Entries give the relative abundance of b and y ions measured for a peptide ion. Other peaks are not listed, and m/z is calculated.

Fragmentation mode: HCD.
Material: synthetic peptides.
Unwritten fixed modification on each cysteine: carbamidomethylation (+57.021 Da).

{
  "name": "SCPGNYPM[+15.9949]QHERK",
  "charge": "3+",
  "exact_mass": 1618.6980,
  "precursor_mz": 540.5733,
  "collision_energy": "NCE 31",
  "masses": [248.070, 303.214, 432.257, 471.235, 552.766, 569.315, 609.788, 638.299, 686.825, 941.462, 1104.526],
  "heights": [29, 3, 2, 5, 3, 2, 3, 10, 100, 10, 2],
  "ion": ["b2", "y2", "y3", "y7^2+", "y8^2+", "y4", "y9^2+", "y10^2+", "y11^2+", "y7", "y8"]
}

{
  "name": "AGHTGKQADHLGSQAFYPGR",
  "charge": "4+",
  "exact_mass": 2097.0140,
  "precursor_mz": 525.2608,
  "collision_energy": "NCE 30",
  "masses": [129.066, 165.100, 175.119, 232.140, 246.632, 266.125, 329.193, 367.172, 420.874, 424.194, 463.560, 487.239, 492.257, 502.239, 516.251, 552.289, 558.781, 587.292, 630.808, 639.325, 657.326, 694.837, 710.362, 730.355, 751.385, 803.890],
  "heights": [3, 9, 12, 4, 4, 6, 100, 3, 6, 2, 11, 4, 52, 6, 14, 3, 6, 11, 12, 41, 7, 32, 15, 62, 3, 21],
  "ion": ["b2", "y3^2+", "y1", "y2", "y4^2+", "b3", "y3", "b4", "b13^3+", "b5", "b14^3+", "b15^3+", "y4", "b10^2+", "y14^3+", "b6", "b11^2+", "b12^2+", "b13^2+", "y5", "y18^3+", "b14^2+", "y6", "b15^2+", "b8", "b16^2+"]
}

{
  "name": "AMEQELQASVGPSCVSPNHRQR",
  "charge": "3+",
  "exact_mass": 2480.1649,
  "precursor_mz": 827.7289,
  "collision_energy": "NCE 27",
  "masses": [203.085, 589.229, 669.328, 697.839, 747.373, 790.889, 826.408, 890.437, 946.979, 1011.500, 1075.530, 1140.051],
  "heights": [19, 30, 18, 52, 25, 77, 100, 86, 91, 63, 49, 34],
  "ion": ["b2", "b5", "y11^2+", "y12^2+", "y13^2+", "y14^2+", "y15^2+", "y16^2+", "y17^2+", "y18^2+", "y19^2+", "y20^2+"]
}

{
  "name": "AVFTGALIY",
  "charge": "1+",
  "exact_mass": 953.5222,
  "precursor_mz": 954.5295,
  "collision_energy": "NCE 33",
  "masses": [171.113, 182.081, 295.165, 318.181, 408.249, 419.229, 476.250, 547.287, 660.372, 773.456],
  "heights": [16, 3, 17, 20, 2, 14, 31, 100, 34, 3],
  "ion": ["b2", "y1", "y2", "b3", "y3", "b4", "b5", "b6", "b7", "b8"]
}

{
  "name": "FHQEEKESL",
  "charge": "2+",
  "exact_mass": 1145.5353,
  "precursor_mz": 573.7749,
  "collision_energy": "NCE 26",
  "masses": [110.071, 132.102, 219.134, 285.135, 348.177, 400.190, 413.193, 431.711, 464.712, 476.271, 500.241, 508.228, 542.236, 605.314, 671.278, 734.357, 799.373, 862.415, 928.416, 999.474, 1015.448],
  "heights": [2, 5, 20, 100, 3, 1, 17, 1, 18, 7, 68, 35, 7, 8, 10, 12, 6, 37, 7, 1, 1],
  "ion": ["immonium H", "y1", "y2", "b2", "y3", "b6^2+", "b3", "y7^2+", "b7^2+", "y4", "y8^2+", "b8^2+", "b4", "y5", "b5", "y6", "b6", "y7", "b7", "y8", "b8"]
}

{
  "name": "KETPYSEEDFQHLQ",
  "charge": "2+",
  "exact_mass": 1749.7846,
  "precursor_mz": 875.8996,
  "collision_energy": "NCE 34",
  "masses": [147.076, 258.145, 260.160, 359.193, 397.219, 456.245, 525.278, 540.230, 613.764, 619.309, 672.346, 696.807, 706.341, 746.323, 747.331, 787.373, 802.865, 835.383, 916.416, 964.426, 1045.458, 1079.453, 1132.491, 1226.521, 1295.554, 1354.580, 1392.607, 1491.639, 1493.654],
  "heights": [32, 44, 36, 76, 100, 3, 13, 3, 3, 9, 23, 11, 7, 23, 6, 14, 10, 10, 13, 8, 10, 36, 30, 15, 12, 35, 31, 3, 3],
  "ion": ["y1", "b2", "y2", "b3", "y3", "b4", "y4", "b9^2+", "b10^2+", "b5", "y5", "y11^2+", "b6", "b12^2+", "y12^2+", "y6", "b13^2+", "b7", "y7", "b8", "y8", "b9", "y9", "b10", "y10", "b11", "y11", "b12", "y12"]
}

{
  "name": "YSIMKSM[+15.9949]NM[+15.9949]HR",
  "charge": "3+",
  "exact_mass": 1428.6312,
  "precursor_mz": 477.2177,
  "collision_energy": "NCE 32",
  "masses": [175.119, 230.110, 251.103, 312.178, 360.649, 404.165, 459.213, 468.213, 533.733, 573.256, 590.275, 633.791, 720.292, 807.324, 935.419, 1066.459],
  "heights": [36, 1, 38, 16, 1, 8, 11, 62, 100, 15, 53, 97, 9, 58, 23, 10],
  "ion": ["y1", "y3^2+", "b2", "y2", "y5^2+", "y6^2+", "y3", "y7^2+", "y8^2+", "y4", "y9^2+", "y10^2+", "y5", "y6", "y7", "y8"]
}

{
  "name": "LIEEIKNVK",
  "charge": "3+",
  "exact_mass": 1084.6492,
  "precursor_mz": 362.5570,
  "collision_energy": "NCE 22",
  "masses": [147.113, 180.616, 227.175, 244.663, 246.181, 301.205, 356.218, 360.224, 363.723, 365.727, 420.745, 430.248, 485.261, 486.790, 488.319, 598.345, 601.403, 726.440, 730.446, 840.483, 859.488],
  "heights": [5, 1, 9, 1, 1, 13, 1, 4, 1, 4, 1, 77, 2, 100, 6, 1, 5, 1, 7, 1, 3],
  "ion": ["y1", "y3^2+", "b2", "y4^2+", "y2", "y5^2+", "b3", "y3", "b6^2+", "y6^2+", "b7^2+", "y7^2+", "b4", "y8^2+", "y4", "b5", "y5", "b6", "y6", "b7", "y7"]
}

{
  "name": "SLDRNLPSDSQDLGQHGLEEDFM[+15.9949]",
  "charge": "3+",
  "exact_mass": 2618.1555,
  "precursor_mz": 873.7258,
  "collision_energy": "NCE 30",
  "masses": [166.053, 201.123, 313.122, 316.150, 350.193, 398.719, 428.149, 442.235, 472.251, 497.203, 499.749, 543.265, 557.191, 586.294, 607.294, 646.285, 664.807, 686.234, 699.378, 721.350, 749.860, 796.431, 813.890, 856.339, 882.419, 883.463, 910.930, 960.899, 967.472, 993.398, 998.490, 1031.993, 1085.522, 1096.514, 1154.028, 1178.478, 1213.581, 1227.562, 1291.562, 1328.608, 1406.589, 1441.692, 1498.713, 1626.772],
  "heights": [100, 2, 43, 1, 1, 1, 5, 1, 2, 1, 2, 2, 2, 5, 1, 1, 4, 1, 32, 2, 1, 1, 1, 1, 6, 5, 12, 1, 10, 1, 16, 12, 3, 10, 33, 4, 7, 9, 1, 11, 1, 3, 2, 3],
  "ion": ["y1", "b2", "y2", "b3", "b6^2+", "b7^2+", "y3", "b8^2+", "b4", "y8^2+", "b9^2+", "b10^2+", "y4", "b5", "b11^2+", "y11^2+", "b12^2+", "y5", "b6", "b13^2+", "b14^2+", "b7", "b15^2+", "y7", "b16^2+", "b8", "b17^2+", "y17^2+", "b18^2+", "y8", "b9", "b19^2+", "b10", "b20^2+", "b21^2+", "y10", "b11", "b22^2+", "y11", "b12", "y12", "b13", "b14", "b15"]
}